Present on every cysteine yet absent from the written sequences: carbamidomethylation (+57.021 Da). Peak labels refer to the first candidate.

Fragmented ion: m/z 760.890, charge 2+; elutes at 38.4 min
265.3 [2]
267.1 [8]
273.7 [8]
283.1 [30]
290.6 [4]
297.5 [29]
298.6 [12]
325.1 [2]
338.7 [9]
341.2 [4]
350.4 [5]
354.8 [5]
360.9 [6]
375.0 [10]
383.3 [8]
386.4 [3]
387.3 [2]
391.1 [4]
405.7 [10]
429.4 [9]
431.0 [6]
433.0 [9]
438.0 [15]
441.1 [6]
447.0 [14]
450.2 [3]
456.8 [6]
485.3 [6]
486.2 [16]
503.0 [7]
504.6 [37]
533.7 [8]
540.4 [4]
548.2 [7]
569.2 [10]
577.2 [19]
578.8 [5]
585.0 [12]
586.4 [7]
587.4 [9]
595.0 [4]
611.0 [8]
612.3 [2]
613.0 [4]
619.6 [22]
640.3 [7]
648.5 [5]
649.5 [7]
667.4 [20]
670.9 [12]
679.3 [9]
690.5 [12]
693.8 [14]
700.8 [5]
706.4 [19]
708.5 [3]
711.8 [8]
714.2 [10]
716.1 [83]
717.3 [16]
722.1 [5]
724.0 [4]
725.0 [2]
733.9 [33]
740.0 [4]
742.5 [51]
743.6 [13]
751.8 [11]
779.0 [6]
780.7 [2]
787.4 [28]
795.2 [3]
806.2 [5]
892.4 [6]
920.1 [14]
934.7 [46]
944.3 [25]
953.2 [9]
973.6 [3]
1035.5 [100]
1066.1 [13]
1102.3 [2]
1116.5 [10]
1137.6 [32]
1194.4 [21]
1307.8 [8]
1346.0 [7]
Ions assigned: 577.2 y5, 690.5 y6, 787.4 y7, 934.7 y8, 1035.5 y9, 486.2 b5, 587.4 b6, 944.3 b9, 1116.5 y10-H2O, 569.2 b6-H2O, 706.4 a7, 751.8 parent-H2O(2+)
Likeliest peptide: SADLVTFPLSAEDR, probability 0.99
Formula: C66H105N17O24
Backbone bonds with an ion: 5 of 13
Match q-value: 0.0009
Organism: Trichococcus patagoniensis
Measured neutral mass: 1519.765 Da
Order not shown by the fragments: S1-V5, S10-R14

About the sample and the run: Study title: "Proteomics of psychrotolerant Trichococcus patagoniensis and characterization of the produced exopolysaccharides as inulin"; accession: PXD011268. The sample derives from Trichococcus patagoniensis. Conditions of this sample: strain: DSM 18806T; material: cells; treatment: growth at 30 °C; extract: French press lysate, in-gel tryptic digest; fraction: gel slice d. Digestion: trypsin. For these measurements the instrument was LTQ Orbitrap and fragmentation was done by CID. Fragments were measured at unit resolution, so match them within 0.5 m/z.